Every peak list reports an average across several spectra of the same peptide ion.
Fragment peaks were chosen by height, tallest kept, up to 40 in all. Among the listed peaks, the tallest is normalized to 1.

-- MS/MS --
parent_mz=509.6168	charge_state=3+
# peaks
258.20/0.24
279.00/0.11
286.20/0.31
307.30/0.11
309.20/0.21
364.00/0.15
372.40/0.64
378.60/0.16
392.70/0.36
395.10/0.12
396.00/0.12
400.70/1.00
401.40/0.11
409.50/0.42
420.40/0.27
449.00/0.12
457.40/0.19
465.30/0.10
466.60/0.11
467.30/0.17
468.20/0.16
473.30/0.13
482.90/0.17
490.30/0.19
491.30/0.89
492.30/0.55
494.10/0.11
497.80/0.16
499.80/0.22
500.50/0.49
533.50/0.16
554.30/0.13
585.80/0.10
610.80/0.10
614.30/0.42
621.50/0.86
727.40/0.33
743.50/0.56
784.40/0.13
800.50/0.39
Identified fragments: 614.30: y5; 727.40: y6; 784.40: y7; 392.70: y7++; 743.50: b7; 372.40: b7++; 800.50: b8; 400.70: b8++; 457.40: b9++; 258.20: y2-NH3
What it could be:
1. HTNCSSLGLLLIQK | 90%
Modified residues: none; Calculated mass: 1525.8286 Da; Explained intensity: 38%; Bonds covered: 3 of 13; Protein: Tumor necrosis factor receptor superfamily member 11B (Tnfrsf11b, O08727); Protein positions: 163-176; Species: Rattus norvegicus; Order taken from the database: H1-L7, L10-K14

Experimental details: The sample material stems from Rattus norvegicus. Peptide fragmentation: CID. Expect fragment mass errors of up to 0.5 m/z.